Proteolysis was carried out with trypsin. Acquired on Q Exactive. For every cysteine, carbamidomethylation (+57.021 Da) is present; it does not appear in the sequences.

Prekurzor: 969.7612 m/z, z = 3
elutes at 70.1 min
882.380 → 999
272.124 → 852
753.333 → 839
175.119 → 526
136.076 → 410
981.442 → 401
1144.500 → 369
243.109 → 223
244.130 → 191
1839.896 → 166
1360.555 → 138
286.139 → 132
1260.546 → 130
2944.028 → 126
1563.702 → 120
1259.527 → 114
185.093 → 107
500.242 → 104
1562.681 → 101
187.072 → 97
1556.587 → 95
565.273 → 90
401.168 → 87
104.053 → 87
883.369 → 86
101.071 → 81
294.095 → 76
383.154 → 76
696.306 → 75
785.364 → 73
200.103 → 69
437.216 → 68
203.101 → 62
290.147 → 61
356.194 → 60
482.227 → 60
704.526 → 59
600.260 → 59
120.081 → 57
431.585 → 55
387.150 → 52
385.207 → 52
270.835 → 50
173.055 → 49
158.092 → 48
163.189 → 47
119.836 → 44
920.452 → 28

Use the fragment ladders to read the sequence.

The neutral mass calculated from the precursor m/z 969.7612 and charge 3+ is 2906.262 Da.

From the C-terminus, the y series, with water plus one proton (19.018) as its origin:
y1 175.119: +156.101 = R
y2 290.147: +115.028 = D
y3 437.216: +147.069 = F
y4 565.273: +128.057 = Q
y5 696.306: +131.033 = M
y6 753.333: +57.027 = G
y7 882.380: +129.047 = E
y8 981.442: +99.062 = V
y9 1144.500: +163.058 = Y
y10 1259.527: +115.027 = D
y 1562.681: +303.154 = a gap that may be F + R, or M(+15.99) + R (this step gives no order)
From the final y ion to the whole peptide (MH+): 1344.59 = a gap, not read here

For the b series, read from the N-terminus and start from a proton (1.007):
b2 173.055: +172.048 = a gap that may be D + G (this step gives no order)
b3 272.124: +99.069 = V
b4 385.207: +113.083 = L/I
b5 500.242: +115.035 = D
b 785.364: +285.122 = a gap, not read here

b 785.364 plus y 1562.681 differs from the neutral mass plus two protons by 560.23 = a gap, not read here

Together the steps give [172.048]VLD[285.122][560.23][303.154]DYVEGMQFDR, with each open stretch written as its mass. I and L are not distinguished.

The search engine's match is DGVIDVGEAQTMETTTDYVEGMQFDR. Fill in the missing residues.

DG accounts for the 172.048 gap (calc. 172.048).
VGE accounts for the 285.122 gap (calc. 285.132).
AQTME accounts for the 560.23 gap (calc. 560.226).
TTT accounts for the 303.154 gap (calc. 303.143).
Its calculated mass is 2906.259 Da, and the precursor gives 2906.262.

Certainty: 0.99
Annotated peaks:
m/z 882.380: y7
m/z 272.124: b3
m/z 753.333: y6
m/z 175.119: y1
m/z 136.076: imm Y
m/z 981.442: y8
m/z 1144.500: y9
m/z 244.130: a3
m/z 286.139: int VGE
m/z 1259.527: y10
m/z 185.093: int TT-H2O
m/z 500.242: b5
m/z 1562.681: y13
m/z 187.072: int GE
m/z 565.273: y4
m/z 401.168: int DVGE
m/z 104.053: imm M
m/z 101.071: imm Q
m/z 696.306: y5
m/z 785.364: b8
m/z 200.103: int AQ
m/z 437.216: y3
m/z 203.101: int TT
m/z 290.147: y2
m/z 482.227: b5-H2O
m/z 120.081: imm F
m/z 385.207: b4
m/z 173.055: b2
m/z 158.092: y1-NH3